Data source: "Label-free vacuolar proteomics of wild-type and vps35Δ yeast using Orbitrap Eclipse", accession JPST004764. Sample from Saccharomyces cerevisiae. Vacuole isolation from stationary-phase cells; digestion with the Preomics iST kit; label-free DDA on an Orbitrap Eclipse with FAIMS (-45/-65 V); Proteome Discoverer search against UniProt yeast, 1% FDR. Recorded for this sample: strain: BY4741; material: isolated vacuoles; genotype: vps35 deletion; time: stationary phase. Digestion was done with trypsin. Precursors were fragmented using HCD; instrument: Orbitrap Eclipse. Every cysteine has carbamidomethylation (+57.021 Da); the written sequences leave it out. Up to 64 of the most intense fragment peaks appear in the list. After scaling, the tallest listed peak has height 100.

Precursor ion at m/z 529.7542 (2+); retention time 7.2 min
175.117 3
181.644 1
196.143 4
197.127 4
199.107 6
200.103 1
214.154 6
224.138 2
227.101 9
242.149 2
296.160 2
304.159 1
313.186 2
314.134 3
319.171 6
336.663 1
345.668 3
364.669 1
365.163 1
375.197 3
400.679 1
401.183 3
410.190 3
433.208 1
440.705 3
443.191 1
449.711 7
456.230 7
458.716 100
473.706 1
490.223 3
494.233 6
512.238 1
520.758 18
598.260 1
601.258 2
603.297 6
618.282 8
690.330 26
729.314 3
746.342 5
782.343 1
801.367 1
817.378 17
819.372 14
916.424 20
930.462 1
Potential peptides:
  AAPESFHGSR: 0.99
Modifications: none
Error: -0.2 ppm
Intensity explained: 70%
Bond coverage: 8 of 9
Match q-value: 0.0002
Protein match: Target of rapamycin complex 1 subunit TCO89 (TCO89, Q08921)
Neutral mass: 1057.494 Da
Stretches of unproven order: G8-S9
Annotated peaks: y1 = 175.117 | y3 = 319.171 | y4 = 456.230 | y5 = 603.297 | y6 = 690.330 | y6(2+) = 345.668 | y7 = 819.372 | y7(2+) = 410.190 | y8 = 916.424 | y8(2+) = 458.716 | y9(2+) = 494.233 | y6-18(2+) = 336.663 | y7-18 = 801.367 | y7-18(2+) = 401.183 | y8-18(2+) = 449.711 | int. PE-28 = 199.107 | int. PE = 227.101 | int. PES = 314.134 | int. PESFH = 598.260
Probable second peptide in the scan: QIAQQDAER, charge 2, m/z 529.76; its peaks: b2 = 242.149 | y2 = 304.159 | b3 = 313.186 | y3 = 375.197 | y4 = 490.223 | y5 = 618.282 | y6 = 746.342 | y7 = 817.378 | y8 = 930.462